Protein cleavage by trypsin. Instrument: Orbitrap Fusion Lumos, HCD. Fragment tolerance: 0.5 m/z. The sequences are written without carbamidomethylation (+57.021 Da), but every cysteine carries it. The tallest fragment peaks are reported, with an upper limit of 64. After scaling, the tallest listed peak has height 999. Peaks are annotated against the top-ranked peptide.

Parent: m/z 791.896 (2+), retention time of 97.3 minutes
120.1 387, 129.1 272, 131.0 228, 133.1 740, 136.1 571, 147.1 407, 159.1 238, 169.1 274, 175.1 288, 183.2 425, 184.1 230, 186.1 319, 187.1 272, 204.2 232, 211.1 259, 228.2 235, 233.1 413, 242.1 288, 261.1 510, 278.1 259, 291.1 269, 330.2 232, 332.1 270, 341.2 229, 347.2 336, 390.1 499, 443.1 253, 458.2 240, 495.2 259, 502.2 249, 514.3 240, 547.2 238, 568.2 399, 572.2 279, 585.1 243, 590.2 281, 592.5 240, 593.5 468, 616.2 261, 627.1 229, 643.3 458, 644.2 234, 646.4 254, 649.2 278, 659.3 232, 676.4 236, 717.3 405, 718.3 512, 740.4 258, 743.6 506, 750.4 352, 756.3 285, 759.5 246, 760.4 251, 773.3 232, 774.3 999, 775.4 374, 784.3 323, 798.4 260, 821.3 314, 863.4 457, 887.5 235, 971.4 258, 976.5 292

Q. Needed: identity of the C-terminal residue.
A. N (asparagine).

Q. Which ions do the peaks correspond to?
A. y1 (133.1) | y2 (204.2) | y3 (291.1) | y5 (568.2) | b2 (261.1) | b3 (332.1) | b5 (547.2) | b7 (774.3) | b8 (887.5) | y2-H2O (186.1) | b7-H2O (756.3) | a2 (233.1) | F immonium (120.1) | Y immonium (136.1) | b7 isotope (775.4)

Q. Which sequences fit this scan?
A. LFASQQVLQYNSAN
Assignment confidence: high, 99%
Other candidates: none close

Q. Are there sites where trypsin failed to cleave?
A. No missed cleavages.

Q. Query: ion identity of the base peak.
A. At m/z 774.3: b7, corresponding to the first 7 residues (LFASQQV), charge 1+.

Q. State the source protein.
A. Thymidine kinase, cytosolic (Tk1, P04184), residues 220 to 233.